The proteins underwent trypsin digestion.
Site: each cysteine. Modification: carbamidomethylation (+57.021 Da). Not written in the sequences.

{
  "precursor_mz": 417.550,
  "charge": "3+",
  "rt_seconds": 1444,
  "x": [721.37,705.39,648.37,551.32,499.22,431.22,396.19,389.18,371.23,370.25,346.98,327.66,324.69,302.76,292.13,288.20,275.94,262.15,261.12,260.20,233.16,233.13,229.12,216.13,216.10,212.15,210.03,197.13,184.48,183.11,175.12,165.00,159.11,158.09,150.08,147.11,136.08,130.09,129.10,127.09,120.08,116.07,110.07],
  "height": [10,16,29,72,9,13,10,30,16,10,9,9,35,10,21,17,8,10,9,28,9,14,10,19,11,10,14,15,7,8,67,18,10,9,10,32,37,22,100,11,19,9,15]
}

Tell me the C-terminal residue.
K = lysine.

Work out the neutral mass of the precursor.
First m/z − 1.00728, then × 3: 1249.628 Da.

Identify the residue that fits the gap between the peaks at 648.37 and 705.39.
The gap equals 57.02 and corresponds to glycine (G), which has a residue mass of 57.02.

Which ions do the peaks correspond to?
y1 147.11
y2 260.20
y4 551.32
y5 648.37
y5++ 324.69
y6 705.39
b2 216.13
b4 431.22
y1-H2O 129.10
y1-NH3 130.09
y3-H2O 370.25
y3-NH3 371.23
int PYQ 389.18
immonium Y 136.08

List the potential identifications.
SKSQDGPYQIK
Assignment confidence: near certain

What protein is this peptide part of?
Receptor-type tyrosine-protein phosphatase S (Ptprs, B0V2N1, Mus musculus), residues 356 to 366; it is shared, with other genes numbering 2.

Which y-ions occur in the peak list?
y1, y2, y4, y5 and y6.

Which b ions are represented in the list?
b2 and b4.

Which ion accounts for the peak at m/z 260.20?
m/z 260.20, ion y2, the last 2 residues (IK), charge 1+.